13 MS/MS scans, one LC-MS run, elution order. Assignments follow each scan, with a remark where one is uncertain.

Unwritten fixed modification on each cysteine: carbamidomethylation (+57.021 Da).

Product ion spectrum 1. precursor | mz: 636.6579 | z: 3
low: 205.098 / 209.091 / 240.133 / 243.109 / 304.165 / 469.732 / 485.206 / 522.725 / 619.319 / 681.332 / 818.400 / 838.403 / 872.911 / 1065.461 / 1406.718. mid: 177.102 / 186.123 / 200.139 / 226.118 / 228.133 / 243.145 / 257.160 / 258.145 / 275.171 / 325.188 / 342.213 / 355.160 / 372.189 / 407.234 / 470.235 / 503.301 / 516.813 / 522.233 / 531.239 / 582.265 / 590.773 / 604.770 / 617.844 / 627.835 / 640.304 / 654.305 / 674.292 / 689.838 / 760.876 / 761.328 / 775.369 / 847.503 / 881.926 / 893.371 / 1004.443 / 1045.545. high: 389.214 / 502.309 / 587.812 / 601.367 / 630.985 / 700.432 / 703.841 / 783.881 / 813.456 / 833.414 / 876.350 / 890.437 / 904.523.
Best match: KNVCGDSDKGFVVINQK
Assignment confidence: 99%
Alternatives: none
Modified residues: only the fixed ones
Monoisotopic mass: 1906.9571 Da
Measured neutral mass: 1906.952 Da
Residues the ladder does not order: G5-D6, Q16-K17
Fragment assignments:
904.52  y8
601.37  y5
876.35  b8
630.99  parent-NH3 3+
783.88  y14 2+
389.21  y3
700.43  y6
890.44  y16 2+
703.84  b13 2+
833.41  y15 2+
226.12  b2-NH3
654.31  b12 2+
847.50  y7
674.29  b6
516.81  y9 2+
604.77  b11 2+
258.15  y2-NH3
617.84  y11 2+
522.23  b10-H2O 2+
342.21  b3
372.19  y3-NH3
200.14  internal IN-CO
531.24  b10 2+
1004.44  b9
257.16  y2-H2O
186.12  internal KG
881.93  y16-NH3 2+
275.17  y2
177.10  internal GF-CO
761.33  b7
243.15  b2
228.13  internal IN
775.37  y14-NH3 2+
325.19  b3-NH3
304.17  internal GFV
243.11  b4-NH3 2+
522.73  b10-NH3 2+
205.10  internal GF
1406.72  y13
872.91  b16-NH3 2+

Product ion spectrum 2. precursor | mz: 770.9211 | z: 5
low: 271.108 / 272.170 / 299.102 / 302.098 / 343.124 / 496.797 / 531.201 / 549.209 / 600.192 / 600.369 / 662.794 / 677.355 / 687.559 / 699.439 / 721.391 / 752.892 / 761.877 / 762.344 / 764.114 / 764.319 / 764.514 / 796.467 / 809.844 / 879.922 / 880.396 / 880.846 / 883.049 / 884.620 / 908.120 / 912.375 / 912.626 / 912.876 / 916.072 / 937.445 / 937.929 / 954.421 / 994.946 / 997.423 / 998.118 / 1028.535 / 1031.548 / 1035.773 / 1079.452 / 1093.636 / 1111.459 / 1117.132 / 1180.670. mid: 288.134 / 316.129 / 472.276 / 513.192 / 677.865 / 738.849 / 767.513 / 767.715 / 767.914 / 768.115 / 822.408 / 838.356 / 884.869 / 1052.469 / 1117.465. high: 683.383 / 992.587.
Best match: WEGEDEDEDVKDNWDDDDDENKEEAEVKPEVK
Assignment confidence: 90%
Alternatives: none
Modified residues: none
Monoisotopic mass: 3849.5773 Da
Protein's organism: Cricetulus griseus
Measured neutral mass: 3849.569 Da
Residues the ladder does not order: W1-E2, G3-E4, D5-E6, K11-W14, D19-E26, P29-K32
Fragment assignments:
767.72  parent-NH3 5+ M+1
1117.47  y28 3+ M+1
472.28  y4
767.91  parent-NH3 5+ M+2
288.13  a2
316.13  b2
767.51  parent-NH3 5+
768.12  parent-NH3 5+ M+3
1052.47  y18 2+
822.41  y14 2+
994.95  y17 2+
937.45  y16 2+
1035.77  y26 3+
879.92  y15 2+
1117.13  y28 3+
883.05  y22 3+
954.42  y24 3+
600.37  y5
916.07  y23 3+
699.44  y6
302.10  internal GED
997.42  y25 3+
Probable second peptide in the scan: SDSASTPVIPQSVPR, charge 2, m/z 770.90; its peaks: y2 272.17, b6 549.21, y6 683.38, y7 796.47, y9 992.59, y10 1093.64, y11 1180.67

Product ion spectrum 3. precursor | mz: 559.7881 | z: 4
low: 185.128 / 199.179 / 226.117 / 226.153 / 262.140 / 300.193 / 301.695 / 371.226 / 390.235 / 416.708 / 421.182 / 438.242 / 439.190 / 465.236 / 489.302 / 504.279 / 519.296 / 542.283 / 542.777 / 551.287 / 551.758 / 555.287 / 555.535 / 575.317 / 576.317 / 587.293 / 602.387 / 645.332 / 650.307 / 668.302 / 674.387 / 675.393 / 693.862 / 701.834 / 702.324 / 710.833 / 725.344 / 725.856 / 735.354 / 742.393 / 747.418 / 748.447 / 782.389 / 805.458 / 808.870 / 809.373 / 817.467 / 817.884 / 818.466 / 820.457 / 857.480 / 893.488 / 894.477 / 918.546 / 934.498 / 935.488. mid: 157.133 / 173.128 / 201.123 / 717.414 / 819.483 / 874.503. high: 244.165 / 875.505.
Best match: ETAHWKPPPFNDVDIVKDK
Assignment confidence: 99%
Alternatives: none
Modified residues: none
Monoisotopic mass: 2235.1324 Da
Measured neutral mass: 2235.123 Da
Residues the ladder does not order: E1-H4, W5-K6, P9-D12, D18-K19
Fragment assignments:
717.41  y6
710.83  b12 2+
489.30  y4
701.83  b12-H2O 2+
702.32  b12-NH3 2+
555.54  parent-NH3 4+
693.86  y12 2+
390.24  y3
262.14  y2
555.29  parent-H2O 4+
465.24  b8-H2O 2+
602.39  y5
817.88  b14 2+
668.30  internal PPPFND
645.33  y11 2+
809.37  b14-NH3 2+
587.29  b10-H2O 2+
808.87  b14-H2O 2+
416.71  b7-H2O 2+
421.18  b4-H2O
742.39  y13 2+
301.70  y5 2+
439.19  b4
735.35  b6-H2O

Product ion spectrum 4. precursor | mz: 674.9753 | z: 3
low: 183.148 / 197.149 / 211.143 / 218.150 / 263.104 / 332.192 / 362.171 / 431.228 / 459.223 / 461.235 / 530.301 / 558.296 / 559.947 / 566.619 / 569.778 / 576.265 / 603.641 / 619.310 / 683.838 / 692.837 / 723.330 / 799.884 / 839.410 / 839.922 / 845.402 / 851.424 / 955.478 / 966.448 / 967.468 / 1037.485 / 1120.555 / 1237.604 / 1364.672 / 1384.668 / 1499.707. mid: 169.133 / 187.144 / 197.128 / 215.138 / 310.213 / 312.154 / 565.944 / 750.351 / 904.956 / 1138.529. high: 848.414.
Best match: VVPPSPM[+15.9949]TDPTM[+15.9949]LTDMMK
Assignment confidence: 15%
Alternatives: VVPPSPM[+15.9949]TDPTMLTDM[+15.9949]MK 15%; VVPPSPM[+15.9949]TDPTMLTDMM[+15.9949]K 10%; VVPPSPMTDPTM[+15.9949]LTDM[+15.9949]MK 5%
The site of the modification is ambiguous.
Measured neutral mass: 2021.904 Da
Fragment assignments, taking the likeliest candidate:
1138.53  b11
1499.71  b14
1037.49  b10
1120.56  b11-H2O
Probable second peptide in the scan: ITLPVDFVTADKFDENAK, charge 3, m/z 675.01; its peaks: b2 215.14, y2 218.15, y3 332.19, y4 461.24, y5 576.27, y6 723.33, y7 851.42, y8 966.45, y11 1237.60, y12 1384.67

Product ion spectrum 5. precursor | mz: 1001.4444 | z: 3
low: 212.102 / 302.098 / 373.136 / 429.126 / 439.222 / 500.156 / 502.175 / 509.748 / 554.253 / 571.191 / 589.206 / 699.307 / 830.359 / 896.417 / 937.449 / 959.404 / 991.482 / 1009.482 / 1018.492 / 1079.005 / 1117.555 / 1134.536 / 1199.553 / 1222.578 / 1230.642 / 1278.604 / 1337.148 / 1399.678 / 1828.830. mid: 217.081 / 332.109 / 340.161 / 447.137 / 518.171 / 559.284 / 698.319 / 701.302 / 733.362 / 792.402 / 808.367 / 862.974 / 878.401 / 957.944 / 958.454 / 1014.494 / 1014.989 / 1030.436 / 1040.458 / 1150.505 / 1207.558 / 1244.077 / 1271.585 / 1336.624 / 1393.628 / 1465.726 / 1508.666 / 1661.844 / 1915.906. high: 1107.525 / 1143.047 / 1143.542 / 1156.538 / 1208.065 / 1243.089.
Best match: SEDDAAEAGELSGEELKQIAEEDFYEK
Assignment confidence: 99%
Alternatives: none
Modified residues: none
Monoisotopic mass: 3001.3200 Da
Protein's organism: Cricetulus griseus
Measured neutral mass: 3001.311 Da
Residues the ladder does not order: S1-E2, S12-L16, D23-F24, Y25-K27
Fragment assignments:
1143.54  y9
1208.07  y21 2+ M+1
1107.53  y19 2+
1243.09  y22 2+
1143.05  y20 2+
217.08  b2
1207.56  y21 2+
701.30  y5
1030.44  y8
958.45  y16 2+ M+1
1014.99  y17 2+ M+1
447.14  b4
1393.63  y25 2+
1271.59  y10
518.17  b5
957.94  y16 2+
1014.49  y17 2+
332.11  b3
1079.01  y18 2+
589.21  b6
1278.60  y23 2+
959.40  y7
302.10  internal DDA
1399.68  y11
830.36  y6
571.19  b6-H2O
429.13  b4-H2O
1134.54  y20-NH3 2+
500.16  b5-H2O
373.14  internal DDAA
439.22  y3

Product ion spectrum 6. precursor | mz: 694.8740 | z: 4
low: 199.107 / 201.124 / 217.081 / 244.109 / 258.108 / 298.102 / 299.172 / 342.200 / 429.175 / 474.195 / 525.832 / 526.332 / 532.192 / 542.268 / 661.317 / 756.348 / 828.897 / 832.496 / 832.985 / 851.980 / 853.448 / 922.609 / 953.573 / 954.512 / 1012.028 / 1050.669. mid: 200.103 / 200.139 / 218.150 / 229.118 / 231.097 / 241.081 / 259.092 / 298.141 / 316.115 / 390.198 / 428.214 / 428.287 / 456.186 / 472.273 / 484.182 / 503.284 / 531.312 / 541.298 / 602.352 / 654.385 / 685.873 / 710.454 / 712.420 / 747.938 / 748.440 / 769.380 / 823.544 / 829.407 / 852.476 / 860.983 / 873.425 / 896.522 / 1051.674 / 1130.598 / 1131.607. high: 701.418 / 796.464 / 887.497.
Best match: AQVEIITDGEEPAEMIQVLGPKPALK
Assignment confidence: 98%
Alternatives: none
Modified residues: none
Monoisotopic mass: 2775.4728 Da
Protein's organism: Cricetulus griseus
Measured neutral mass: 2775.467 Da
Residues the ladder does not order: A1-Q2, T7-E10, E14-I16, G20-K22, P23-K26
Fragment assignments:
796.46  y15 2+
531.31  y15 3+
541.30  b5
710.45  y7
200.10  b2
428.21  b4
823.54  y8
852.48  y16-NH3 2+
654.39  b6
860.98  y16 2+
1051.67  y10 M+1
748.44  y14 2+ M+1
428.29  y4
298.14  internal EPA
747.94  y14 2+
712.42  y13 2+
1050.67  y10
342.20  internal VEI
299.17  b3
922.61  y9
526.33  y10 2+ M+1
851.98  y16-H2O 2+
525.83  y10 2+
Probable second peptide in the scan: EEGWWVVIGDAK, charge 2, m/z 694.85; its peaks: y2 218.15, b2 259.09, b3 316.12, y4 390.20, y5 503.28, y6 602.35, y7 701.42, y8 887.50, y10 1130.60

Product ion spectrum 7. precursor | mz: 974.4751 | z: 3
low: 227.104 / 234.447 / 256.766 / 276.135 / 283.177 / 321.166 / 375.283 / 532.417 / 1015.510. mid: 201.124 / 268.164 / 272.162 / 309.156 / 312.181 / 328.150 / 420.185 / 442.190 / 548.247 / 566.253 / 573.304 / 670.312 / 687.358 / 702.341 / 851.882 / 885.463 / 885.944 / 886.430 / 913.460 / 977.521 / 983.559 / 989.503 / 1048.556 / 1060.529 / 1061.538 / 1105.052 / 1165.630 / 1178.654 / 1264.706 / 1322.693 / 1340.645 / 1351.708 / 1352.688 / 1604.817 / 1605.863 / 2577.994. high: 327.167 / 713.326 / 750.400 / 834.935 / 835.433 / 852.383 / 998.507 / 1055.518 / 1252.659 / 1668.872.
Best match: [-17.0265]-QQPTQFVNPETPGYVGFANLPNQVHR
Assignment confidence: 90%
Alternatives: none
Modified residues: cyclisation to pyroglutamate on the N-terminus
Monoisotopic mass: 2920.4256 Da
Protein's organism: Cricetulus griseus
Measured neutral mass: 2920.403 Da
Residues the ladder does not order: Q1-Q5, P9-E10, P12-Y14, G16-F17, N19-L20, P21-V24, H25-R26
Fragment assignments:
1668.87  y15
713.33  b6
998.51  y18 2+
835.43  y15 2+ M+1
327.17  internal QPT
750.40  y6
834.94  y15 2+
1055.52  y19 2+
1252.66  y11
566.25  b5
309.16  a3
1351.71  y12
548.25  b5-H2O
420.19  b4-H2O
573.30  internal PTQFV
1105.05  y20 2+
312.18  y2
885.46  y16 2+
977.52  y8
442.19  internal NPET
1048.56  y9
989.50  y18-H2O 2+
328.15  internal PET
227.10  internal PE
276.14  internal QF

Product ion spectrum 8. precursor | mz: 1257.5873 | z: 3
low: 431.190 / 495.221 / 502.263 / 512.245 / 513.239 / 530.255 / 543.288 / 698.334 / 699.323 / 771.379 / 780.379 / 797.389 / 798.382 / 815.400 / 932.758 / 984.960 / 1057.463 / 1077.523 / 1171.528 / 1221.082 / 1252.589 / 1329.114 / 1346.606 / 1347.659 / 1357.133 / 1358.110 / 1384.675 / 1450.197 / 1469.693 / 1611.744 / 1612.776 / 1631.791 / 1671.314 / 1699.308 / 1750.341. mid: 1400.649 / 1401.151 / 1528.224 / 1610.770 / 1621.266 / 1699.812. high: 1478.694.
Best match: GTNTGVWVGVSGSEASEALSRDPETLLGYSMVGCQR
Assignment confidence: 90%
Alternatives: none
Modified residues: only the fixed ones
Monoisotopic mass: 3769.7676 Da
Measured neutral mass: 3769.740 Da
Residues the ladder does not order: G1-T4, G12-L19, S20-D22, P23-E24, T25-L27, G28-R36
Fragment assignments:
1478.69  y28 2+
1621.27  y30 2+
1401.15  y26 2+ M+1
1528.22  y29 2+
1400.65  y26 2+
1610.77  y14
1699.81  y32 2+ M+1
1357.13  y25 2+
512.25  b6-H2O
1612.78  y30-NH3 2+
513.24  b6-NH3
798.38  b8-NH3
1450.20  y27 2+
530.26  b6
698.33  b7-H2O
815.40  b8
1057.46  y9
1699.31  y32 2+
984.96  y17 2+
1469.69  y28-H2O 2+
797.39  b8-H2O
502.26  a6
1384.68  y12
431.19  b5

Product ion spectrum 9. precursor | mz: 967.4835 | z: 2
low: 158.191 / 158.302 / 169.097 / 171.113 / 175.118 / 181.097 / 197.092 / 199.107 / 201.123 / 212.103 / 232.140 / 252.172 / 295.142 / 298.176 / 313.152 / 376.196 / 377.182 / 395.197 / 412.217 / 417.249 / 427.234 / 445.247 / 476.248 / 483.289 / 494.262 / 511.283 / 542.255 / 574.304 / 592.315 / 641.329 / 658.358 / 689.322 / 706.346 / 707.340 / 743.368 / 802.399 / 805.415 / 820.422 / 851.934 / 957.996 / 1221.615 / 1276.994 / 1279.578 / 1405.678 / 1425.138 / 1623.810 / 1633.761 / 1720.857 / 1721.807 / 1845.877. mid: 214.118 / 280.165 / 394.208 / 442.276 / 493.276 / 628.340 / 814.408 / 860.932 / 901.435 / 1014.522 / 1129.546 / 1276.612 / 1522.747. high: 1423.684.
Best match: VNPTVFFDISADGEPLGR
Assignment confidence: 99%
Alternatives: none
Modified residues: none
Monoisotopic mass: 1932.9581 Da
Measured neutral mass: 1932.952 Da
Residues the ladder does not order: V1-N2, G13-E14, P15-L16
Fragment assignments:
1423.68  y13
1276.61  y12
901.44  y9
1129.55  y11
628.34  y6
442.28  y4
394.21  b4-H2O
1014.52  y10
860.93  y16 2+
280.17  internal PTV-H2O
1522.75  y14
493.28  b5-H2O
214.12  b2
814.41  y8
181.10  internal PT-H2O
1720.86  y16
707.34  internal PTVFFD
298.18  internal PTV
743.37  y7
199.11  internal PT
445.25  internal PTVF
412.22  b4
494.26  b5-NH3
1623.81  y15
295.14  internal FF
232.14  y2
511.28  b5
395.20  b4-NH3
171.11  internal LG
658.36  b6
641.33  b6-NH3
851.93  y16-H2O 2+
175.12  y1
197.09  b2-NH3
592.32  internal PTVFF
212.10  internal NP
805.42  b7
1405.68  y13-H2O
483.29  a5
313.15  internal NPT
201.12  internal TV

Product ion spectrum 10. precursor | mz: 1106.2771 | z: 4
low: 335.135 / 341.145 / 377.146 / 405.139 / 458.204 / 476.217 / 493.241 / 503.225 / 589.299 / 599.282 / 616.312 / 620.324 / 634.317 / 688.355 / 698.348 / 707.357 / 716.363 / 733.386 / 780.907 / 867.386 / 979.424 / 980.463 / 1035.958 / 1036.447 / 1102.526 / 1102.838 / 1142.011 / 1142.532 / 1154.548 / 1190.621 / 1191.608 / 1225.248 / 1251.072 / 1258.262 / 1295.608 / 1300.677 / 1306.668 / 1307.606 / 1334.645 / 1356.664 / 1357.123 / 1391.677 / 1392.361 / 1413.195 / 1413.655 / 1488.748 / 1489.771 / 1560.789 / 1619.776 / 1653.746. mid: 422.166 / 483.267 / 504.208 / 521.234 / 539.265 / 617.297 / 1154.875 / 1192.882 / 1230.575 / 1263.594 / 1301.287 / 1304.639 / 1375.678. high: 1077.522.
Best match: SYGNVLVLDGVIQCTERDEFSYQEMIANLPLCSHPNPR
Assignment confidence: 90%
Alternatives: none
Modified residues: only the fixed ones
Monoisotopic mass: 4421.0879 Da
Measured neutral mass: 4421.079 Da
Residues the ladder does not order: S1-N4, G10-I26, P35-R38
Fragment assignments:
1077.52  y9
1375.68  y12
539.27  y9 2+
483.27  y4
1230.58  y31 3+
521.23  b5
1301.29  y33 3+
1263.59  y32 3+
504.21  b5-NH3
1304.64  y11
1154.88  y29 3+ M+1
422.17  b4
617.30  b6-NH3
1192.88  y30 3+
493.24  a5
634.32  b6
688.36  y12 2+
503.23  b5-H2O
1190.62  y10
620.32  y5
1154.55  y29 3+
716.36  b7-NH3
980.46  y8
733.39  b7
616.31  b6-H2O
867.39  y7
405.14  b4-NH3
335.14  internal YGN
707.36  y6
1251.07  y21-NH3 2+
458.20  internal PLCS

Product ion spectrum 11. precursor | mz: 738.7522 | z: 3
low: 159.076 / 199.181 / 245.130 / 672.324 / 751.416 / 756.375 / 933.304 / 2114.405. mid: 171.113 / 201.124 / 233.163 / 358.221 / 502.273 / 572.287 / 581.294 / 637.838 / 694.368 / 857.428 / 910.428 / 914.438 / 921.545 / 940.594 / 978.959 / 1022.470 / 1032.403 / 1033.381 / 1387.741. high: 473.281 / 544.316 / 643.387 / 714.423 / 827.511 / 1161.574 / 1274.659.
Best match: KLDELQEFSAIILAVAGLQR
Assignment confidence: 90%
Alternatives: none
Modified residues: none
Monoisotopic mass: 2213.2420 Da
Measured neutral mass: 2213.235 Da
Residues the ladder does not order: K1-A10, G17-R20
Fragment assignments:
714.42  y7
473.28  y4
643.39  y6
544.32  y5
827.51  y8
1161.57  b10
1274.66  b11
572.29  b10-H2O 2+
694.37  b12 2+
1387.74  b12
637.84  b11 2+
940.59  y9
581.29  b10 2+
171.11  internal AV
159.08  internal SA

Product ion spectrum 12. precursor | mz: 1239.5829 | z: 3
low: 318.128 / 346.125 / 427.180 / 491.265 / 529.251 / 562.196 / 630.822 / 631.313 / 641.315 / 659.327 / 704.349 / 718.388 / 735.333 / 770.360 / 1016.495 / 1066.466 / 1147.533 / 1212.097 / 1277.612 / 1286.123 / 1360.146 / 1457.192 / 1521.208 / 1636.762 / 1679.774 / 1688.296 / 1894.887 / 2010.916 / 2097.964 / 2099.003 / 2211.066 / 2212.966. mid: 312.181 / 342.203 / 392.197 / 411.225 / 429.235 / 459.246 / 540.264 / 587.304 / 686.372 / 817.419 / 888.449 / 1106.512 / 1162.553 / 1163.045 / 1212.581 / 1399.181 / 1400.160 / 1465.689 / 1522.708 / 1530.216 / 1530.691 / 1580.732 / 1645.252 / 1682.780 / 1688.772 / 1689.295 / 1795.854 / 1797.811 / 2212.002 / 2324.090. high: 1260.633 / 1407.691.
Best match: DLLSETEDPFFVLNSDVICDFPFQAMVQFHR
Assignment confidence: 99%
Alternatives: none
Modified residues: only the fixed ones
Monoisotopic mass: 3715.7327 Da
Protein's organism: Cricetulus griseus
Measured neutral mass: 3715.727 Da
Residues the ladder does not order: D1-L3, E5-T6, E7-F10, L13-D16, P22-F23, H30-R31
Fragment assignments:
1407.69  y11
1260.63  y10
1682.78  y13
342.20  b3
587.30  y4
1163.05  y19 2+ M+1
888.45  y7
429.24  b4
1795.85  y14
1522.71  y12
2324.09  y19
312.18  y2
1162.55  y19 2+
817.42  y6
686.37  y5
392.20  internal PFF
540.26  b5-H2O
411.23  b4-H2O
1399.18  y23-NH3 2+
459.25  y3
704.35  y11 2+
1016.50  y8
491.27  internal PFFV
1894.89  y15
659.33  b6
1679.77  y28-NH3 2+
641.32  b6-H2O
318.13  internal SET
630.82  y10 2+
1521.21  y25-NH3 2+
1212.10  y20 2+
1688.30  y28 2+
770.36  b7-H2O
1147.53  b10
346.13  internal TED

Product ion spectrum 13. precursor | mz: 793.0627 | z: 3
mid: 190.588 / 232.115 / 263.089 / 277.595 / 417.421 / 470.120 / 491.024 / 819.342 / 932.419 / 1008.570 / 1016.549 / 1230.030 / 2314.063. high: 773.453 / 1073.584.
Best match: MMEVAAADIQMLGGSVELVDIGK
Assignment confidence: 90%
Alternatives: none
Modified residues: none
Monoisotopic mass: 2376.1739 Da
Protein's organism: Cricetulus griseus
Measured neutral mass: 2376.166 Da
Residues the ladder does not order: E3-D8, Q10-L12, G14-V16, E17-K23
Fragment assignments:
1073.58  y11
773.45  y7
263.09  b2
932.42  b9
819.34  b8
1016.55  y10

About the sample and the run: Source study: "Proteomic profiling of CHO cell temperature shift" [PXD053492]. Origin (species): Cricetulus griseus. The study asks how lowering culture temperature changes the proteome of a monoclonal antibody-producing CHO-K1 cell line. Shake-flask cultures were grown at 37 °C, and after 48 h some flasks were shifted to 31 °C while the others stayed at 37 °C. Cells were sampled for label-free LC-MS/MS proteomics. Conditions of this sample: strain: CHO-K1 (monoclonal antibody producing); material: cells; medium: SFM-II; treatment: 37 °C (no shift). Protein cleavage by trypsin. How were the spectra acquired? On Orbitrap Eclipse, using HCD.